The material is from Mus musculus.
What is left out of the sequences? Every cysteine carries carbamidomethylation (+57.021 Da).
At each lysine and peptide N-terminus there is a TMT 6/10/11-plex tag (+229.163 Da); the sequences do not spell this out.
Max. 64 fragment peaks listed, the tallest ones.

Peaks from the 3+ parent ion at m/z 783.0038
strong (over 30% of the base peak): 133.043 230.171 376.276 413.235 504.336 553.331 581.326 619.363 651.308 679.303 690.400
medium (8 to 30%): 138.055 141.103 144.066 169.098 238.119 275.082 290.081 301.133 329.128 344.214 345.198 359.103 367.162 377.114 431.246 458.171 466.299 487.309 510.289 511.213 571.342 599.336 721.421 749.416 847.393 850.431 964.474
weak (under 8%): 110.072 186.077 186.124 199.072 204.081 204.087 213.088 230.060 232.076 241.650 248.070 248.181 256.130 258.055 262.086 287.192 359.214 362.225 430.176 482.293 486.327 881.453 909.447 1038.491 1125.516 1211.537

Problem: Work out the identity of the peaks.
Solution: {"imm C(cam)": 133.043, "int. PA-CO": 141.103, "int. PA": 169.098, "int. AC-CO": 204.081, "int. SC-H2O": 230.060, "tag ion": 230.171, "int. AC": 232.076, "int. SC": 248.070, "int. CE-CO": 262.086, "int. CN": 275.082, "b1": 287.192, "int. CE": 290.081, "int. PAC": 329.128, "b2": 344.214, "int. CES-H2O": 359.103, "y1": 376.276, "int. CES": 377.114, "b3-H3PO4": 413.235, "int. PACE": 458.171, "y2-H2O": 486.327, "y2-NH3": 487.309, "y2": 504.336, "b4-H3PO4": 510.289, "b3": 511.213, "b5-H3PO4": 581.326, "y3": 619.363, "a5": 651.308, "b5": 679.303, "y4": 690.400, "b7-H3PO4": 749.416, "b7": 847.393, "y5": 850.431, "b8-H3PO4": 909.447, "y6": 964.474, "b9-H3PO4": 1038.491, "b10-H3PO4": 1125.516, "y8": 1211.537}

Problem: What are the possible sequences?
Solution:
- GGS[Phospho]PAPACESCNCADQK, probability 99%